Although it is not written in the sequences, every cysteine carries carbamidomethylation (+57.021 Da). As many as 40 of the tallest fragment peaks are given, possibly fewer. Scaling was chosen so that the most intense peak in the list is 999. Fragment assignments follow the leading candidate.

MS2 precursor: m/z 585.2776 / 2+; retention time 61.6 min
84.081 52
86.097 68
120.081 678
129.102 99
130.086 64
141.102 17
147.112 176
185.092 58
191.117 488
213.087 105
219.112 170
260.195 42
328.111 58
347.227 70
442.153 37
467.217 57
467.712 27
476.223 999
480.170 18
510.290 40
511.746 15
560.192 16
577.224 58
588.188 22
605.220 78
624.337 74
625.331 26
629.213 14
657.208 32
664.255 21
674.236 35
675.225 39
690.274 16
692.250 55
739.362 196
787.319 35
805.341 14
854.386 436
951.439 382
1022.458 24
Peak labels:
* 147.112 = y(1) +K
* 260.195 = y(2) +I
* 347.227 = y(3) +S
* 510.290 = y(4) +Y
* 624.337 = y(5) +N
* 739.362 = y(6) +D
* 854.386 = y(7) +D
* 951.439 = y(8) +P
* 476.223 = y(8)²⁺
* 511.746 = y(9)²⁺ +A
* 219.112 = b(2) +FA
* 129.102 = y(1)-H2O
* 130.086 = y(1)-NH3
* 467.217 = y(8)-H2O²⁺
* 467.712 = y(8)-NH3²⁺
* 191.117 = a(2)
* 185.092 = PD-CO internal
* 213.087 = PD internal
* 328.111 = PDD internal
* 442.153 = PDDN internal
* 480.170 = DNYS internal
* 605.220 = PDDNY internal
* 692.250 = PDDNYS internal
* 84.081 = imm. K-NH3
* 86.097 = imm. L/I
* 120.081 = imm. F
Ranking:
- FAPDDNYSIK - almost certain
Modified residues: none
Calculated mass: 1168.5401 Da
Matched intensity: 92%
Bond coverage: 9 of 9
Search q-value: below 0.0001
From protein: Spore membrane component (BATR1942_09340, A0ABM5LYI6)
Location: 231-240
Neutral mass: 1168.541 Da

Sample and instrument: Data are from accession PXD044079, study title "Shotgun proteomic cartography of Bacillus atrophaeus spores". Sample organism: Bacillus atrophaeus ATCC 9372. The sample: strain: ATCC 9372; material: spores; extract: SDS-PAGE single band, trypsin digest. The protease used was trypsin. Run on Q Exactive HF.